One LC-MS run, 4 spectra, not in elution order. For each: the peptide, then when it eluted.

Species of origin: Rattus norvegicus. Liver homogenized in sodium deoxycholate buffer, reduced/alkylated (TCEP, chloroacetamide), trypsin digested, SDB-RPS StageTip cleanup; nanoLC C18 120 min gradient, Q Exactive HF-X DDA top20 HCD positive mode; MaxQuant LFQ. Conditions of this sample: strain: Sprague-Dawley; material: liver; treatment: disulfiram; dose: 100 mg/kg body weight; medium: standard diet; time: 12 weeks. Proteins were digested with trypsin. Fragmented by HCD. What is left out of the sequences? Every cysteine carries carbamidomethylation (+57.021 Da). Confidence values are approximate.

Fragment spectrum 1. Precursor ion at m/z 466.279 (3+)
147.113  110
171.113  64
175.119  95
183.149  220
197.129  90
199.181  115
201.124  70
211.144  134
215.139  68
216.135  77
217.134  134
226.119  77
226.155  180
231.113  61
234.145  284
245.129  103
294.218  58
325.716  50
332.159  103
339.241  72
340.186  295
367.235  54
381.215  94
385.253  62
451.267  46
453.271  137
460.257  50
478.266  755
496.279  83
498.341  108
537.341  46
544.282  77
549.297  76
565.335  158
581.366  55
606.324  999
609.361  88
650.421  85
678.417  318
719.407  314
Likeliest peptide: PKPIEIIGAPFSK, 99%
Interpreted peaks: 147.113 y1, 171.113 int(IG), 183.149 int(PI-CO), 211.144 int(PI), 216.135 y2-H2O, 217.134 int(PF-CO), 226.119 int(GAP), 226.155 b2, 234.145 y2, 245.129 int(PF), 332.159 int(PFS), 339.241 int(KPI), 340.186 int(PIE), 381.215 y3, 453.271 int(PIEI), 460.257 y4-H2O, 478.266 y4, 537.341 a5, 549.297 y5, 565.335 b5, 606.324 y6, 650.421 a6, 678.417 b6, 719.407 y7
Elution time: 99.4 minutes

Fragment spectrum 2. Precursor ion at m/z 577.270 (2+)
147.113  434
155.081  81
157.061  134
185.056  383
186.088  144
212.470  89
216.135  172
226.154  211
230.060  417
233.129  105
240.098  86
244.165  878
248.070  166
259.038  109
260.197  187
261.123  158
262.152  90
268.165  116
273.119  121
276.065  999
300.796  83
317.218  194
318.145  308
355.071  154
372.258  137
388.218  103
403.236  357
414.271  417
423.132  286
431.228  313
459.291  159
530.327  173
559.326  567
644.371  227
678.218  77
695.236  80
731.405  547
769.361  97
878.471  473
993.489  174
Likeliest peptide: CDFSNASKPK, 99%
Interpreted peaks: 147.113 y1, 186.088 int(NA), 216.135 int(SK), 226.154 y2-H2O, 244.165 y2, 248.070 a2, 273.119 int(SNA), 276.065 b2, 372.258 y3, 423.132 b3, 431.228 y8-NH3 2+, 459.291 y4, 530.327 y5, 644.371 y6, 678.218 b6-NH3, 695.236 b6, 731.405 y7, 878.471 y8, 993.489 y9
Elution time: 37.8 minutes

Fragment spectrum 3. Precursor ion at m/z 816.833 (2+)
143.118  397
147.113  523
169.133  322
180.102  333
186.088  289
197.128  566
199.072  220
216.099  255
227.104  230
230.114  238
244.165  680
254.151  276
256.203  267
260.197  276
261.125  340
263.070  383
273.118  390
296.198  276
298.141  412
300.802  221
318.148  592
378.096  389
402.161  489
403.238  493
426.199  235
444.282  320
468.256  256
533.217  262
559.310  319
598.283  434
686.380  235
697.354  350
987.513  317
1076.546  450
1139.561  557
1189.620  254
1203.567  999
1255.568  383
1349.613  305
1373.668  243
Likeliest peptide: M[Oxidation]DDPECYFN[Deamidated]SLPK, 99%
Interpreted peaks: 147.113 y1, 199.072 b2-CH4SO, 244.165 y2, 263.070 b2, 378.096 b3, 444.282 y4, 559.310 y5, 1255.568 y10
Elution time: 92.0 minutes

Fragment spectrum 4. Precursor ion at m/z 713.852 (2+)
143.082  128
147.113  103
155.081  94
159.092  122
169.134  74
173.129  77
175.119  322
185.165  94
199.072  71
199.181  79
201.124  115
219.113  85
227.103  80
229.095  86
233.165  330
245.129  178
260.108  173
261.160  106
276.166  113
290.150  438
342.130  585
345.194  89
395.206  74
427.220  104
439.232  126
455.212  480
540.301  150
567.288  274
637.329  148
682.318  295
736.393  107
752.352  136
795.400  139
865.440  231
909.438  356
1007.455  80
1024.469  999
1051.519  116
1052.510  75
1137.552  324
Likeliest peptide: AAFIDNLN[Deamidated]QYTR, 98%
Interpreted peaks: 143.082 b2, 175.119 y1, 219.113 int(AF), 233.165 int(FI-CO), 261.160 int(FI), 276.166 y2, 290.150 b3, 439.232 y3, 567.288 y4, 682.318 y5, 795.400 y6, 909.438 y7, 1024.469 y8, 1137.552 y9
Elution time: 101.9 minutes